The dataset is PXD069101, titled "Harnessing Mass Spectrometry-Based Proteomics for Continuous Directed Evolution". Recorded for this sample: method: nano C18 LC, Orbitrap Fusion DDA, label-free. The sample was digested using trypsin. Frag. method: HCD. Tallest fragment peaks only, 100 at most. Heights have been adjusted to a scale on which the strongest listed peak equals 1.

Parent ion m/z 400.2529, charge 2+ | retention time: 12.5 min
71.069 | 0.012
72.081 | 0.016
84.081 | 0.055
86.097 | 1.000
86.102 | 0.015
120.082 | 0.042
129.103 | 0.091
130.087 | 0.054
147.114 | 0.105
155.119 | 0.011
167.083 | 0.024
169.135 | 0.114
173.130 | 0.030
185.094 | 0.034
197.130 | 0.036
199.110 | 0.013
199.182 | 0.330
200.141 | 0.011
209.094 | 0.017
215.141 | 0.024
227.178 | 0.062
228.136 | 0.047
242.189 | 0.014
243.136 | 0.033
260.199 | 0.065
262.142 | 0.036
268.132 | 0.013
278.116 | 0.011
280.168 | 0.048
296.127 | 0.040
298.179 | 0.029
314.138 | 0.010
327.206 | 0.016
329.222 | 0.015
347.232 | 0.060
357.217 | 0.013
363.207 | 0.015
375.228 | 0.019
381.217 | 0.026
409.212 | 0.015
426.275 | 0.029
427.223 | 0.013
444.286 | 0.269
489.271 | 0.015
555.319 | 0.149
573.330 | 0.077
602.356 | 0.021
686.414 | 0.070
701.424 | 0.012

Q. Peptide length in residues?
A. 7 amino acid residues.

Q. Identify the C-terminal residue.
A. Lysine [K].

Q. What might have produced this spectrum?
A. LIEISPK (confidence 85%) or IIPTLDK (confidence 10%)

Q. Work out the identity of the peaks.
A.
147.114,y1 +K
444.286,y4 +ISP
573.330,y5 +E
686.414,y6 +I
227.178,b2 +LI
129.103,y1-H2O
130.087,y1-NH3
426.275,y4-H2O
555.319,y5-H2O
199.182,a2
167.083,int SP-H2O
185.094,int SP
215.141,int IE-CO
243.136,int IE
280.168,int ISP-H2O
298.179,int ISP
427.223,int EISP
84.081,Imm-K-NH3
86.097,Imm-L/I

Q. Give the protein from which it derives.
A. Phosphatidate cytidylyltransferase (CDS1, P38221), residues 244 to 250.

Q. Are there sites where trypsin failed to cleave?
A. None.

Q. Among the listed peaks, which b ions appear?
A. b2.